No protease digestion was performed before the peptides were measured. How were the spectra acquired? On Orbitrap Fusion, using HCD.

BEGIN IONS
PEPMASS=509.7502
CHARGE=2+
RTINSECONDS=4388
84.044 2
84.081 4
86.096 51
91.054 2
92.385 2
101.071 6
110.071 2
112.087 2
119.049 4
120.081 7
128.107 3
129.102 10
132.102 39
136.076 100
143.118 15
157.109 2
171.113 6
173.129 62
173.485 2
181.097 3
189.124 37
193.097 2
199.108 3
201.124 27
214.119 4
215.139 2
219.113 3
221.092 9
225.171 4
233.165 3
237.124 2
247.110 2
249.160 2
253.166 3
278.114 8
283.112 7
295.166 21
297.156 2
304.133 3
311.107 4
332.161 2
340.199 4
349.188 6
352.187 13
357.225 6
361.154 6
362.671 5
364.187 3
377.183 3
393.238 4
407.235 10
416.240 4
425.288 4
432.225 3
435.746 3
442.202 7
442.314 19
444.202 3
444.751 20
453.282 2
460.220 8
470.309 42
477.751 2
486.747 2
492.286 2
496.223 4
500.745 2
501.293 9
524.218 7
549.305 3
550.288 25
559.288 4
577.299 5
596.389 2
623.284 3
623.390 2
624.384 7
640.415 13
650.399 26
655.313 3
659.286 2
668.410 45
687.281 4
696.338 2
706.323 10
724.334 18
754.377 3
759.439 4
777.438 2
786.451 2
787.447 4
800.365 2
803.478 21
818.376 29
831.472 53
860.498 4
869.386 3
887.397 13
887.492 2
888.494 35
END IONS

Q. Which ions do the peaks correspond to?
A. 86.096 Imm-L/I | 132.102 y1 | 136.076 Imm-Y | 173.129 a2 | 201.124 b2 | 214.119 internal GGV | 278.114 internal YGG | 295.166 y2 | 304.133 internal GVM[+15.9949] | 361.154 internal GGVM[+15.9949] | 364.187 b3 | 377.183 internal VYGG | 442.202 y3 | 460.220 b5-H2O | 477.751 prec-CH4SO 2+ | 500.745 prec-H2O 2+ | 549.305 a6 | 559.288 b6-H2O | 577.299 b6 | 655.313 y6 | 696.338 a7 | 706.323 b7-H2O | 724.334 b7 | 754.377 y7-CH4SO | 818.376 y7 | 869.386 b8-H2O | 887.397 b8

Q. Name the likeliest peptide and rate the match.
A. TVYGGVM[+15.9949]YI [0.99]

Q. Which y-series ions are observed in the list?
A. y1, y2, y3, y6 and y7.

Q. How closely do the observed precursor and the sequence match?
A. We calculate m/z 509.7493, so the error is +1.7 ppm.

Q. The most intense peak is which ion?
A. It is Imm-Y at m/z 136.076: the immonium ion of tyrosine.

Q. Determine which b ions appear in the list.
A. b2, b3, b6, b7 and b8.